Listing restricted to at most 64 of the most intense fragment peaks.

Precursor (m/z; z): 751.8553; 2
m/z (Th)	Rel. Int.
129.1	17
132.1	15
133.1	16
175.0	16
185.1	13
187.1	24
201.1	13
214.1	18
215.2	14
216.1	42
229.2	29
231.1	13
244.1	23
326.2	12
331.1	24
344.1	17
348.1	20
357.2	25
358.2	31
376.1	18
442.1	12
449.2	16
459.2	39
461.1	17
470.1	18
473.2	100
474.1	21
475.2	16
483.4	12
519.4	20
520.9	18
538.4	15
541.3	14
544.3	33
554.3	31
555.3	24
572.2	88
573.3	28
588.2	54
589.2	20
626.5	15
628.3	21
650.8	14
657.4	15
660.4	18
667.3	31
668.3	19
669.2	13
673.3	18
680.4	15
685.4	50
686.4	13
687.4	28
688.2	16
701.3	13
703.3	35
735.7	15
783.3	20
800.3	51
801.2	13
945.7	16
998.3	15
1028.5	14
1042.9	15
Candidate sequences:
1. SQDQLLDPMEDVI | 0.99
Modifications: none
Precursor error: -0.7 ppm
Matched intensity: 41%
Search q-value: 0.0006
Protein match: DUF2344 domain-containing protein (Ccel_1318, B8I174)
Location: 223-235
Observed mass: 1501.696 Da
Ions assigned:
- 132.1: y1
- 216.1: b2
- 231.1: y2
- 331.1: b3
- 442.1: b4-NH3
- 459.2: b4
- 475.2: y4
- 554.3: b5-H2O
- 572.2: b5
- 573.3: b5 13C
- 588.2: y5-H2O
- 589.2: y5-H2O 13C
- 667.3: b6-H2O
- 685.4: b6
- 686.4: b6 13C
- 703.3: y6
- 783.3: b7-NH3
- 800.3: b7
- 801.2: b7 13C
- 1028.5: b9

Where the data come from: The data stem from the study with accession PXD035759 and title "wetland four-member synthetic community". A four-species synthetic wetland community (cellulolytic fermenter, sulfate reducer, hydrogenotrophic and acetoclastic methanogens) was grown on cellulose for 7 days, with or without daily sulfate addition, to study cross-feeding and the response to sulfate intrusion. Digest: trypsin. The mass spectrometer used was LTQ Orbitrap Elite, with HCD as the fragmentation method. Low-resolution MS/MS; allow 0.5 m/z on fragment masses.